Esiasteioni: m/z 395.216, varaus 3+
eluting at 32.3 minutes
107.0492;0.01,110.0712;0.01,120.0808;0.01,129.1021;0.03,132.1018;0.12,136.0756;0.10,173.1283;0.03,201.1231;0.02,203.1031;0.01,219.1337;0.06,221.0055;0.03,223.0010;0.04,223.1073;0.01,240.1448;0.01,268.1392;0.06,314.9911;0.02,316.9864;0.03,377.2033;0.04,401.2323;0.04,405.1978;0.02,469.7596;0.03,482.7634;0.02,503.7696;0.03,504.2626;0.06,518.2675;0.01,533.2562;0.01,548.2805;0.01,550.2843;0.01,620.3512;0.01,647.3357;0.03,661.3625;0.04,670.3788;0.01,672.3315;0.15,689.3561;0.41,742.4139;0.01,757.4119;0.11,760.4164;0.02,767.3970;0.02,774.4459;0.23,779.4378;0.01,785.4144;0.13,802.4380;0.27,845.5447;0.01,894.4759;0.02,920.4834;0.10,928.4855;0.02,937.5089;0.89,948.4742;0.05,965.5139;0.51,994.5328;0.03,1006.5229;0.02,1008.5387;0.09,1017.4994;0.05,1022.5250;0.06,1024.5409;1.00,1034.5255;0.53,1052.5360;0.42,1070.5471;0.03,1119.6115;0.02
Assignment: [Gln->pyro-Glu]-QRHQRLYSL
Reliability: very high, 99%
Calculated mass: 1182.6258 Da
Share of listed intensity explained: 60%
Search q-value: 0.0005
Protein match: Huntingtin (HTT, P42858)
Protein positions: 2050-2058
Organism: Homo sapiens
Observed mass: 1182.626 Da
Fragment annotation: imm H = 110.0712, y(1) = 132.1018, imm Y = 136.0756, y(2)-H2O = 201.1231, b(3)^2+ = 203.1031, y(2) = 219.1337, a(2) = 240.1448, b(2) = 268.1392, a(3) = 377.2033, b(3) = 405.1978, b(4) = 533.2562, a(5) = 661.3625, b(5)-NH3 = 672.3315, b(5) = 689.3561, a(6) = 774.4459, y(6) = 779.4378, b(6)-NH3 = 785.4144, b(6) = 802.4380, b(7)-NH3 = 948.4742, a(8) = 1024.5409, b(8)-H2O = 1034.5255, b(8) = 1052.5360

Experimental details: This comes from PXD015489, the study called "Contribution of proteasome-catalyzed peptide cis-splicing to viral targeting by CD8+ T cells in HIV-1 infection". Derived from Homo sapiens. The sample: strain: C8166; material: T cell line cells; treatment: uninfected; extract: HLA class I-bound peptides (W6/32 immunoprecipitation). Which protease was used? None; the peptides were measured undigested. For these measurements the instrument was Orbitrap Fusion Lumos.